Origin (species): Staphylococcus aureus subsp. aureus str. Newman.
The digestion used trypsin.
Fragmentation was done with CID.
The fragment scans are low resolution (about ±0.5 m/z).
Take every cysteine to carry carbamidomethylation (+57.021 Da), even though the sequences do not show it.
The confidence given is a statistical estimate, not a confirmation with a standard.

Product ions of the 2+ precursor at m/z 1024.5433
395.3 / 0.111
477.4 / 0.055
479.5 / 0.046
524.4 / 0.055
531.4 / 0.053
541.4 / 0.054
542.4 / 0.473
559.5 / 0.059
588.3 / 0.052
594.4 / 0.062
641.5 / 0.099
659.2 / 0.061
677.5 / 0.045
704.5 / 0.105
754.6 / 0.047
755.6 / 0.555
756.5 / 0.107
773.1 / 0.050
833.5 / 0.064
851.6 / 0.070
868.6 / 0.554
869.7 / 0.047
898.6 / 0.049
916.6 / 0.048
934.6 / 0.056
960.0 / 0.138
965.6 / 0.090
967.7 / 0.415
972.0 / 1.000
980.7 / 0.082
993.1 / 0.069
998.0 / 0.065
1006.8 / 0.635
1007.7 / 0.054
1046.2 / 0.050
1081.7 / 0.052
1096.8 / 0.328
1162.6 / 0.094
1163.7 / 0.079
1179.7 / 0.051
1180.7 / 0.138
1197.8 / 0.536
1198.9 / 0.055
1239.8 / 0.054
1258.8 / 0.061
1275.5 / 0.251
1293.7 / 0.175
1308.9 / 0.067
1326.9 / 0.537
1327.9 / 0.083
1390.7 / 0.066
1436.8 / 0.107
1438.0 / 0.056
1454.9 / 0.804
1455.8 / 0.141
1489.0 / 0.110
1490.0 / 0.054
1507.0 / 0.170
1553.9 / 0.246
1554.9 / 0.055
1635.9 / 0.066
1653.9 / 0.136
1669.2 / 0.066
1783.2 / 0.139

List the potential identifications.
#1 EK[Label:13C(6)15N(2)]NDVQETEVINVFPIR[Label:13C(6)15N(4)] 99%

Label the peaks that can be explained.
395.3 (y3), 542.4 (y4), 641.5 (y5), 755.6 (y6), 868.6 (y7), 967.7 (y8), 1096.8 (y9), 1197.8 (y10), 1326.9 (y11), 1454.9 (y12), 1553.9 (y13), 1783.2 (y15), 960.0 (y16++), 594.4 (b5), 1081.7 (b9), 541.4 (b9++), 1180.7 (b10), 1293.7 (b11), 1507.0 (b13), 1653.9 (b14), 524.4 (y4-H2O), 1308.9 (y11-H2O), 1436.8 (y12-H2O), 477.4 (b4-H2O), 704.5 (b6-H2O), 833.5 (b7-H2O), 934.6 (b8-H2O), 1162.6 (b10-H2O), 1390.7 (b12-NH3), 1635.9 (b14-H2O), 756.5 (y6 13C), 869.7 (y7 13C), 1198.9 (y10 13C), 1327.9 (y11 13C), 1438.0 (y12-H2O 13C), 1455.8 (y12 13C), 1554.9 (y13 13C)

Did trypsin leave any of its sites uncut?
No.